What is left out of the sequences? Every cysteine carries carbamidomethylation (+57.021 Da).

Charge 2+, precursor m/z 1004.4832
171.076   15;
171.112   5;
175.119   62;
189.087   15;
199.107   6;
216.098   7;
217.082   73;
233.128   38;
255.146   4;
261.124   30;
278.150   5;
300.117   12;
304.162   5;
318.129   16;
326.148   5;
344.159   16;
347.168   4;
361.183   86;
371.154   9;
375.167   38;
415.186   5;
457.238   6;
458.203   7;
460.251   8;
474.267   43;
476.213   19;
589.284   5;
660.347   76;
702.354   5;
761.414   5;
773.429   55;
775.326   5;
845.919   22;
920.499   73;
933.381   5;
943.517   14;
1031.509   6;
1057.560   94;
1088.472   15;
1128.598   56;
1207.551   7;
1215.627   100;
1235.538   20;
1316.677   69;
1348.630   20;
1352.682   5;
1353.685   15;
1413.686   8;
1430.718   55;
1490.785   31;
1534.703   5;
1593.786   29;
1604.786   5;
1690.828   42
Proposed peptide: TDTPYNTSAHFLWIGER, 0.99
Mods: none; Formula: C91H130N24O28; Error: +1.6 ppm; Backbone bonds with an ion: 15 of 16; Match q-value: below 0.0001; Residues whose order the peaks leave open: T1-D2
Ions assigned: 175.119 (y1), 304.162 (y2), 361.183 (y3), 474.267 (y4), 660.347 (y5), 773.429 (y6), 920.499 (y7), 1057.560 (y8), 1128.598 (y9), 1215.627 (y10), 1316.677 (y11), 1430.718 (y12), 1593.786 (y13), 1690.828 (y14), 845.919 (y14^2), 217.082 (b2), 318.129 (b3), 415.186 (b4), 1088.472 (b10), 1235.538 (b11), 1348.630 (b12), 1534.703 (b13), 344.159 (y3-NH3), 457.238 (y4-NH3), 1413.686 (y12-NH3), 300.117 (b3-H2O), 775.326 (b7-H2O), 189.087 (a2), 171.112 (internal-IG), 199.107 (internal-TP), 216.098 (internal-NT), 233.128 (internal-PY-CO), 261.124 (internal-PY), 375.167 (internal-PYN), 476.213 (internal-TPYN)

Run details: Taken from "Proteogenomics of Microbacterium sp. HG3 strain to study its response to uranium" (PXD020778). Taxonomy: Microbacterium sp. Sample conditions: strain: HG3. Cleavage enzyme: trypsin. The mass spectrometer was Q Exactive HF.